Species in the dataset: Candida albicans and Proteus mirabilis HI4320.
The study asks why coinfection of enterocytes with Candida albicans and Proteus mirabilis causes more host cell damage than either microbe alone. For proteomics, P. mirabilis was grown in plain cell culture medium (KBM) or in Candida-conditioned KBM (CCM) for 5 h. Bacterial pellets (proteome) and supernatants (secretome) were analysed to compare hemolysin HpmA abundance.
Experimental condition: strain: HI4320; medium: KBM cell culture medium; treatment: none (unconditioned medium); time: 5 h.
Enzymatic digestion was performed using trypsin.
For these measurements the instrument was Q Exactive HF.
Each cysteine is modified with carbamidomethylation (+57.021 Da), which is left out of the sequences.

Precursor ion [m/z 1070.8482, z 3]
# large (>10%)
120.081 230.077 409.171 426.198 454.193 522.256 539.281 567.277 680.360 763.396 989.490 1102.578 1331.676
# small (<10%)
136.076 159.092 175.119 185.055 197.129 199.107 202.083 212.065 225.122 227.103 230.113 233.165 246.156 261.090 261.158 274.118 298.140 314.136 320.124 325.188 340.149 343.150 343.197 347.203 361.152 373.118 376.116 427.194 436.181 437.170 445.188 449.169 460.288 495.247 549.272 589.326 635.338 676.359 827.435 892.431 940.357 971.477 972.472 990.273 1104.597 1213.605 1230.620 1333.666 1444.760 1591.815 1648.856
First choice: [Gln->pyro-Glu]-QLDNLIFSSWMEDGFITQLPESSELTAR - 99%
Modified residues: cyclisation to pyroglutamate on the N-terminus
Elemental formula: C143H216N34O48S
Explained intensity: 87%
Bond coverage: 21 of 27
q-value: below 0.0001
From protein: Plasmid-related membrane protein (PMI2454, B4EWS1)
Location: 360-387
Observed mass: 3209.523 Da
Fragment assignments:
175.119	y1
246.156	y2
347.203	y3
460.288	y4
589.326	y5
676.359	y6
763.396	y7
892.431	y8
989.490	y9
495.247	y9++
1102.578	y10
1230.620	y11
1331.676	y12
1444.760	y13
1591.815	y14
1648.856	y15
225.122	b2
340.149	b3
454.193	b4
567.277	b5
680.360	b6
827.435	b7
971.477	y9-H2O
972.472	y9-NH3
1213.605	y11-NH3
436.181	b4-H2O
437.170	b4-NH3
549.272	b5-H2O
197.129	a2
426.198	a4
539.281	a5
199.107	internal PE-CO
202.083	internal DN-CO
227.103	internal PE
230.077	internal DN
230.113	internal TQ
233.165	internal IF-CO
261.090	internal ME
261.158	internal IF
274.118	internal SW
314.136	internal PES
320.124	internal DGF
325.188	internal ITQ-H2O
343.197	internal ITQ
361.152	internal SSW
376.116	internal MED
449.169	internal EDGF
120.081	imm F
159.092	imm W